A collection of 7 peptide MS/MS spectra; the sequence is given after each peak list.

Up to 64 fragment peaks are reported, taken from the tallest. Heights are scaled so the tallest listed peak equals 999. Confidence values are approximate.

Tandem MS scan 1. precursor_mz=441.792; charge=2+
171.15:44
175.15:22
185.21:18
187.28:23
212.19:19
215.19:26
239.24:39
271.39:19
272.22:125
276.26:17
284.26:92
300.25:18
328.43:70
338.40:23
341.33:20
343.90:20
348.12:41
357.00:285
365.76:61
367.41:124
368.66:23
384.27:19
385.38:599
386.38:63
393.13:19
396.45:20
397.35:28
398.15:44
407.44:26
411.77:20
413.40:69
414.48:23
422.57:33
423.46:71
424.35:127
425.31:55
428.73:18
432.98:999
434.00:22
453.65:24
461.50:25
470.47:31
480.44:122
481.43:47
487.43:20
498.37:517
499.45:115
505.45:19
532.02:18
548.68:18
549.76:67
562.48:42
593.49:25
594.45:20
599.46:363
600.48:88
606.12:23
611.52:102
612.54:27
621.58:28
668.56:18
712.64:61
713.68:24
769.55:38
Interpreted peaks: 175.15: y1, 272.22: y2, 498.37: y4, 599.46: y5, 357.00: y6++, 769.55: y7, 171.15: b2, 284.26: b3, 611.52: b6, 480.44: b5-H2O, 593.49: b6-H2O, 367.41: b4-H2O or y3-H2O, 385.38: y3 or b4, 432.98: parent-H2O++, 499.45: y4 isotope, 600.48: y5 isotope, 612.54: b6 isotope
Best match: LGLTIIPR - very high

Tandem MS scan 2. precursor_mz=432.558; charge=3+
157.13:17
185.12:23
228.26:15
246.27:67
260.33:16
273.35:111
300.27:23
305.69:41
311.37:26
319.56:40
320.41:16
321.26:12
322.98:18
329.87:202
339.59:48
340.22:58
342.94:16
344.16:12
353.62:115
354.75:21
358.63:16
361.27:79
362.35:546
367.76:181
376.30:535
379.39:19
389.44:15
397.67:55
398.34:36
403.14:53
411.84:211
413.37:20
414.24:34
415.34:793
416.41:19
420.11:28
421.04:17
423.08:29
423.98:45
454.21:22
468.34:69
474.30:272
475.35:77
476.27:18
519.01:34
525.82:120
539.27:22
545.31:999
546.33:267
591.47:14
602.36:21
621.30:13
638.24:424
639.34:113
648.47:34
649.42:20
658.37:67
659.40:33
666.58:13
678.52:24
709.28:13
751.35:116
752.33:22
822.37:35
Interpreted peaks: 246.27: y2, 361.27: y3, 474.30: y4, 545.31: y5, 273.35: y5++, 658.37: y6, 329.87: y6++, 539.27: b5, 638.24: b6, 319.56: b6++, 751.35: b7, 376.30: b7++, 822.37: b8, 411.84: b8++, 468.34: b9++, 525.82: b10++, 475.35: y4 isotope, 546.33: y5 isotope, 639.34: b6 isotope, 659.40: y6 isotope, 752.33: b7 isotope
Best match: NDHGDVIALDVK - very high

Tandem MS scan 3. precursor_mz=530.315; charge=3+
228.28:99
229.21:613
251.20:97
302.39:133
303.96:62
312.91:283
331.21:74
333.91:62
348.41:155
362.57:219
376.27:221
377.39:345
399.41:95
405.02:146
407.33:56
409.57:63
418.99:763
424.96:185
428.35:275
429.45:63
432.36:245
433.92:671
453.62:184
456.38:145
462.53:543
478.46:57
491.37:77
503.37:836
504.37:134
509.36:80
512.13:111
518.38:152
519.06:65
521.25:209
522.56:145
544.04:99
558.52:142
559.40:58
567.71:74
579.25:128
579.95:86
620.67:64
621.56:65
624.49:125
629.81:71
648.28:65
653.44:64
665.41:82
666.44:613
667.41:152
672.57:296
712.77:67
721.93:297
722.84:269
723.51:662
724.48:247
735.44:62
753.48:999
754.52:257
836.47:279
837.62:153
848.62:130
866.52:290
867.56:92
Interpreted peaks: 331.21: y3, 432.36: y4, 503.37: y5, 666.44: y6, 333.91: y6++, 753.48: y7, 377.39: y7++, 866.52: y8, 433.92: y8++, 228.28: b2, 456.38: b4, 624.49: b6, 312.91: b6++, 723.51: b7, 362.57: b7++, 418.99: b8++, 462.53: b9++, 544.04: b10++, 629.81: b12++, 665.41: b13++, 721.93: b14++, 735.44: y7-H2O, 509.36: b5-H2O, 428.35: a4, 504.37: y5 isotope, 667.41: y6 isotope, 724.48: b7 isotope, 754.52: y7 isotope, 867.56: y8 isotope
Best match: VKVEAPVLSYATALK - very high

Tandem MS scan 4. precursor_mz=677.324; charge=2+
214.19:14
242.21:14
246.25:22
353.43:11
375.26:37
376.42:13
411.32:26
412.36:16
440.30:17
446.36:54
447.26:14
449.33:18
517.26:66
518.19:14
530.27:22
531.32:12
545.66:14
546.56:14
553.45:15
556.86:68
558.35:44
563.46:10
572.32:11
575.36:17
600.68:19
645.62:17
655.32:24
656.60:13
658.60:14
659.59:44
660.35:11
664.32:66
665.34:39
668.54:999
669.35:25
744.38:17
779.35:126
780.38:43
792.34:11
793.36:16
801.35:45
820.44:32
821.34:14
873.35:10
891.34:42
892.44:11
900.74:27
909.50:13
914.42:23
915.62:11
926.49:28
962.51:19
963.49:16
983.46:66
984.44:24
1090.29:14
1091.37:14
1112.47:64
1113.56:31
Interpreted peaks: 246.25: y2, 375.26: y3, 446.36: y4, 517.26: y5, 664.32: y6, 779.35: y7, 926.49: y8, 983.46: y9, 1112.47: y10, 556.86: y10++, 411.32: b4-NH3, 558.35: b5-NH3, 820.44: b7-NH3, 891.34: b8-NH3, 668.54: parent-H2O++, 376.42: y3 isotope, 447.26: y4 isotope, 518.19: y5 isotope, 780.38: y7 isotope, 821.34: b7-NH3 isotope, 892.44: b8-NH3 isotope, 984.44: y9 isotope, 1113.56: y10 isotope
Best match: QIEGFDFAAEAR - very high

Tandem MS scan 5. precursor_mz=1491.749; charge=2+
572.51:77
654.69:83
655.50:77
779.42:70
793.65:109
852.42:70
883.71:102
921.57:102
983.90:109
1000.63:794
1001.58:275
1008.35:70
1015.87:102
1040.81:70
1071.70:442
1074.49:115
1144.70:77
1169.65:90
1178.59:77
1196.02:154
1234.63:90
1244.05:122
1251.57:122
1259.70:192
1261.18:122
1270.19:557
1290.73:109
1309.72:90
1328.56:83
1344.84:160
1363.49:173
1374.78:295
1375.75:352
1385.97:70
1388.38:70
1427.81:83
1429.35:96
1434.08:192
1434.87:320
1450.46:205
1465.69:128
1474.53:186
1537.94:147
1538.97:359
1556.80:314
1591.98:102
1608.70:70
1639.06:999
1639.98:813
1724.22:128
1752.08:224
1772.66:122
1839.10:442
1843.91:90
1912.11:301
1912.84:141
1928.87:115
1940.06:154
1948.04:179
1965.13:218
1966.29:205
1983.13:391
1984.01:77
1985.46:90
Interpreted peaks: 1000.63: y9, 1071.70: y10, 1259.70: y12, 1374.78: y13, 1537.94: y14, 1639.06: y15, 1752.08: y16, 1839.10: y17, 1940.06: y18, 1144.70: b12, 1344.84: b14, 1608.70: b16, 1912.11: b19, 1983.13: b20, 852.42: b9-NH3, 1427.81: b15-H2O, 1591.98: b16-NH3, 1965.13: b20-H2O, 1001.58: y9 isotope, 1639.98: y15 isotope, 1966.29: b20-H2O isotope, 1984.01: b20 isotope
Best match: DGSNAPITLSSTSITYDTSAPILDITSNK - high

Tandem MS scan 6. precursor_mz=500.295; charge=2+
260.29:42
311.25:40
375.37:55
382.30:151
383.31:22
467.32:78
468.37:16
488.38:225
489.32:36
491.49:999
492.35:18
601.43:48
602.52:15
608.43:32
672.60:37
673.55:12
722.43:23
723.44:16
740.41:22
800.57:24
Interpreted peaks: 260.29: y2, 375.37: y3, 488.38: y4, 601.43: y5, 672.60: y6, 800.57: y7, 740.41: b7, 311.25: b3-NH3, 382.30: b4-NH3, 608.43: b6-NH3, 722.43: b7-H2O, 491.49: parent-H2O++, 383.31: b4-NH3 isotope, 489.32: y4 isotope, 602.52: y5 isotope, 673.55: y6 isotope
Best match: QAQAILDLK - very high

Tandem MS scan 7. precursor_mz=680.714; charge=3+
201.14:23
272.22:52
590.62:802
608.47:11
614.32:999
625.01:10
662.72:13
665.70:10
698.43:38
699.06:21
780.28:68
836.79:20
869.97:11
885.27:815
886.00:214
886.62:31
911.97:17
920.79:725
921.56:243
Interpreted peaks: 698.43: y13++, 780.28: y14++, 885.27: y16++, 590.62: y16+++, 614.32: y17+++, 201.14: b2, 272.22: b3, 920.79: y17++ or y8
Best match: SIAPIYPHLAGQQAAYIVK - high

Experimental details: The study's record names Bathymodiolus thermophilus and Bathymodiolus azoricus. Conditions of this sample: material: gill tissue. Protease for the digest: trypsin. Low-resolution MS/MS; allow 0.5 m/z on fragment masses.